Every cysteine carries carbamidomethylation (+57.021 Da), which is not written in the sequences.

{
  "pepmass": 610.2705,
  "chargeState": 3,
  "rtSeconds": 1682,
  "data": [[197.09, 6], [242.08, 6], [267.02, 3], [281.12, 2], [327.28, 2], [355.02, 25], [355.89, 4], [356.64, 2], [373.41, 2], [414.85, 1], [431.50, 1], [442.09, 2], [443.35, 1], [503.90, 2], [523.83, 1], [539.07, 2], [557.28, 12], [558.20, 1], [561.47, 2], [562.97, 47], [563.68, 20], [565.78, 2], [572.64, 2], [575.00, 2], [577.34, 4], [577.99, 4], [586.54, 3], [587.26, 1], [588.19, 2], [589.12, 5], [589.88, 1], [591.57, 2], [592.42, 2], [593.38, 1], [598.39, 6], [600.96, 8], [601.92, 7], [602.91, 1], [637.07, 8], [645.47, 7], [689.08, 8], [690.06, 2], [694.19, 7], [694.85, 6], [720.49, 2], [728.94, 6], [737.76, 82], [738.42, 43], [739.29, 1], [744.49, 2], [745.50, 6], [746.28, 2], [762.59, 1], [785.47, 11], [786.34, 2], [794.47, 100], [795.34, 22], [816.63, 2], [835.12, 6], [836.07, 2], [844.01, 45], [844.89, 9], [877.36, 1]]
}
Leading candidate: AAVLSDS[Phospho]EDDAGNASAKK [moderate, 80%]; alternatively AAVLSDSEDDAGNAS[Phospho]AKK [very weak, 10%]
Same sequence; the site is what is uncertain.
Fragment matches under the best match: y13++ at 694.19, y14++ at 737.76, y15++ at 794.47, y16++ at 844.01, y16+++ at 562.97, b3 at 242.08, b4 at 355.02, y13-H3PO4++ at 645.47, y15-H3PO4++ at 745.50, y15-H2O++ at 785.47, b6 or b12-H3PO4++ at 557.28, b4 M+1 at 355.89

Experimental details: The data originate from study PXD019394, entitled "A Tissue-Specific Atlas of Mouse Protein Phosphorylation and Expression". Organism: Mus musculus. Sample conditions: run type: fraction series; material: testis; extract: phosphopeptides, SCX-IMAC enrichment; fraction: 8. Proteolytic enzyme: trypsin. MS2 spectra: CID, acquired on LTQ Orbitrap. Fragment masses are of low resolution, good to about 0.5 m/z.